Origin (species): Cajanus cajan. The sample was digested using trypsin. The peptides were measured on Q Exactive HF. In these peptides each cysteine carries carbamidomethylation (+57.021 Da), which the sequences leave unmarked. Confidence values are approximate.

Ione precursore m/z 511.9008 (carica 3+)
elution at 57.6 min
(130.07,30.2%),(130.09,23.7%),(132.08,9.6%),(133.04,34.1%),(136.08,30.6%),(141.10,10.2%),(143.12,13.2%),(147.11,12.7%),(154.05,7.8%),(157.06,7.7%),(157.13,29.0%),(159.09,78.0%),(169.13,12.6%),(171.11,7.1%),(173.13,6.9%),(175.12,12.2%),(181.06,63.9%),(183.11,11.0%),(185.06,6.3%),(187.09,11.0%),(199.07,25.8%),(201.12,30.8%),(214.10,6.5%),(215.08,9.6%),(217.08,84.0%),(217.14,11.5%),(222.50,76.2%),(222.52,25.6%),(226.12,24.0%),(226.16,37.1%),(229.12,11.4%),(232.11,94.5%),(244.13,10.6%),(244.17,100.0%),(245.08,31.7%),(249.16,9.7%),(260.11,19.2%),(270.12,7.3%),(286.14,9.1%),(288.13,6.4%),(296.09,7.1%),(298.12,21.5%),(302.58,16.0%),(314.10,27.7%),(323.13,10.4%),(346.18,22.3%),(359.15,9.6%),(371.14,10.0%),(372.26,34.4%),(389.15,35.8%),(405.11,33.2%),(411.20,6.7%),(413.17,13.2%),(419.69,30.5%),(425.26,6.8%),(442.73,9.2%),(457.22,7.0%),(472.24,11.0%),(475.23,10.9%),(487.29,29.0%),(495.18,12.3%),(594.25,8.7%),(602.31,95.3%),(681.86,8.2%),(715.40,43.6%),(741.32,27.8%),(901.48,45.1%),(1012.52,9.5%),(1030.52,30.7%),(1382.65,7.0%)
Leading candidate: DECVEWLDDKPK
Certainty: 99%
Other contenders: nothing close
Chemical formula: C66H100N16O24S
Theoretical neutral mass: 1532.6817 Da
Mass error: -0.7 ppm
Bond coverage: 10 of 11
Residues whose order the peaks leave open: D1-E2
Interpreted peaks: y2 = 244.17, y5 = 602.31, a2 = 217.08, Imm-W = 159.09, y7 = 901.48, y6 = 715.40, y2-18 = 226.16, internal ECV = 389.15, y3 = 372.26, Imm-C(cam) = 133.04, b3 = 405.11, b2 = 245.08, y8 = 1030.52, y4 = 487.29, y1-17 = 130.09, y1 = 147.11, internal LDDK = 472.24, internal ECV-18 = 371.14, internal DDK = 359.15, y8-18 = 1012.52, y7-17^2 = 442.73